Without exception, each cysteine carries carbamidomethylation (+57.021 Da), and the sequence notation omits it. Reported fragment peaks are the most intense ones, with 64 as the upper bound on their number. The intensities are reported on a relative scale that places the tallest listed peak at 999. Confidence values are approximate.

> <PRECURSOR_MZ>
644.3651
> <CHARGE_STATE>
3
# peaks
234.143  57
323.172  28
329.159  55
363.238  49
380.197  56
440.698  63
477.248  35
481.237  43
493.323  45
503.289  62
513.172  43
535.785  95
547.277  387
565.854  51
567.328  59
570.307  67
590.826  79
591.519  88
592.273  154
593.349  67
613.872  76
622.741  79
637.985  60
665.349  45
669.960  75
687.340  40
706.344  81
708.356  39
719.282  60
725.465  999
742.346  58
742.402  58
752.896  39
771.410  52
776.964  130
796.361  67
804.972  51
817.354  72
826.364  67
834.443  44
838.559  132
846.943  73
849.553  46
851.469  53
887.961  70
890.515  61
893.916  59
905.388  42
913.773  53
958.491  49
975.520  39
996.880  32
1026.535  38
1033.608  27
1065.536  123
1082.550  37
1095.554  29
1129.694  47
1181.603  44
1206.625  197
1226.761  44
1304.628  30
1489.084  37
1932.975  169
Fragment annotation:
mz,ion
725.465,y6
363.238,y6^2
838.559,y7
1129.694,y10
613.872,y11^2
804.972,y15^2
323.172,b4
380.197,b5
477.248,b6
592.273,b7
547.277,b12^2
1206.625,b13
687.340,b8-H2O
Interpretation: PGPAGPDLPPGHIPIQVIR (0.90)
PTMs: none | Mass error: -2.8 ppm | Intensity explained: 42% | Backbone bonds with an ion: 8 of 18 | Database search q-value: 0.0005 | Protein match: BAG family molecular chaperone regulator 3 (Bag3, Q9JLV1) | Neutral mass: 1930.073 Da | Order taken from the database: P1-A4, P10-H12, P14-R19

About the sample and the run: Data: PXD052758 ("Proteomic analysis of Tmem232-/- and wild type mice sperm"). Origin (species): Mus musculus. Sample conditions: material: sperm from caudal epididymis; time: 8 weeks old; multiplexed genotypes: Tmem232 knockout and wild type. The proteins underwent trypsin digestion. Acquired on timsTOF Pro. Peaks come from MaxQuant's processed lists, in which most multiply charged fragments are given as 1+.